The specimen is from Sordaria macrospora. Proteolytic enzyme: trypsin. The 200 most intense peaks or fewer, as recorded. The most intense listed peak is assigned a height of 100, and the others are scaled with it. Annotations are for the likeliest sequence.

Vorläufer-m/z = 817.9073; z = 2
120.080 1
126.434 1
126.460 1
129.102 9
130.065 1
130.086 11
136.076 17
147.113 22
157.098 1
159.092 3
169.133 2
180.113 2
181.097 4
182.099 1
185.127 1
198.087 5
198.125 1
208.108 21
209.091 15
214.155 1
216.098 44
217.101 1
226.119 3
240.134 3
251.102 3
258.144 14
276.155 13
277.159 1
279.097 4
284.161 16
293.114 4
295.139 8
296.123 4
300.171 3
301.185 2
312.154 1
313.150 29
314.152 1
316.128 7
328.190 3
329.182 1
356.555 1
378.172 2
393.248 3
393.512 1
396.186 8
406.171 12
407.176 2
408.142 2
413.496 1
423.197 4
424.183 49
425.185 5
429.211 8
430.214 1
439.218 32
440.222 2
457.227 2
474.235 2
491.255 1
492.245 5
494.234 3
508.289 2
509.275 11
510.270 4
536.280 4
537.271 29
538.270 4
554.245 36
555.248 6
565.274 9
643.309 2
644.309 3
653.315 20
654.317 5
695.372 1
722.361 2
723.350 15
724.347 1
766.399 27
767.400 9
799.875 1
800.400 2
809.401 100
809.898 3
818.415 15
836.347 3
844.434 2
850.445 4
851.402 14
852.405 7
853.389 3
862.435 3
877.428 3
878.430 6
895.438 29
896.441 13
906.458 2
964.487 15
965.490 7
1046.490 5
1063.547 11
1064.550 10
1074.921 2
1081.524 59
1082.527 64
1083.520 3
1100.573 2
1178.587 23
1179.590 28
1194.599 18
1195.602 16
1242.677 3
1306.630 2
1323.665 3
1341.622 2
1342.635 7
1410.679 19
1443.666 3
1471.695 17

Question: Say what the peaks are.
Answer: 147.113 (y1), 276.155 (y2), 439.218 (y3), 554.245 (y4), 653.315 (y5), 766.399 (y6), 895.438 (y7), 1081.524 (y8), 1194.599 (y9), 226.119 (b2), 313.150 (b3), 129.102 (y1-H2O), 130.086 (y1-NH3), 258.144 (y2-H2O), 877.428 (y7-H2O), 208.108 (b2-H2O), 209.091 (b2-NH3), 295.139 (b3-H2O), 296.123 (b3-NH3), 423.197 (b4-H2O), 424.183 (b4-NH3), 536.280 (b5-H2O), 537.271 (b5-NH3), 722.361 (b6-H2O), 723.350 (b6-NH3), 851.402 (b7-H2O), 964.487 (b8-H2O), 1063.547 (b9-H2O), 1178.587 (b10-H2O), 1342.635 (b11-NH3), 198.125 (a2), 809.401 (prec-NH3^2), 198.087 (SQ-H2O internal), 216.098 (SQ internal), 251.102 (DY-CO internal), 279.097 (DY internal), 293.114 (YE internal), 300.171 (IW internal), 316.128 (WE internal), 329.182 (SQI internal), 408.142 (DYE internal), 429.211 (IWE internal), 457.227 (ELVD internal), 136.076 (immonium Y), 159.092 (immonium W), 217.101 (SQ internal isotope), 277.159 (y2 isotope), 314.152 (b3 isotope), 425.185 (b4-NH3 isotope), 430.214 (IWE internal isotope), 440.222 (y3 isotope), 538.270 (b5-NH3 isotope), 555.248 (y4 isotope), 654.317 (y5 isotope), 724.347 (b6-NH3 isotope), 767.400 (y6 isotope), 809.898 (prec-NH3^2 isotope), 852.405 (b7-H2O isotope), 896.441 (y7 isotope), 965.490 (b8-H2O isotope), 1064.550 (b9-H2O isotope), 1082.527 (y8 isotope), 1179.590 (b10-H2O isotope), 1195.602 (y9 isotope)

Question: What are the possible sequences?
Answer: {"QPSQIWELVDYEK": "confident, 99%"}

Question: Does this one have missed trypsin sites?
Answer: No missed cleavages.

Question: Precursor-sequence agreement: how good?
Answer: Against the calculated m/z of 817.9067, the error is +0.8 ppm.

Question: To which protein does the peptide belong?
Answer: Translation initiation factor eIF2B subunit alpha (SMACR_01798, A0A8S9A2V9), residues 363 to 375.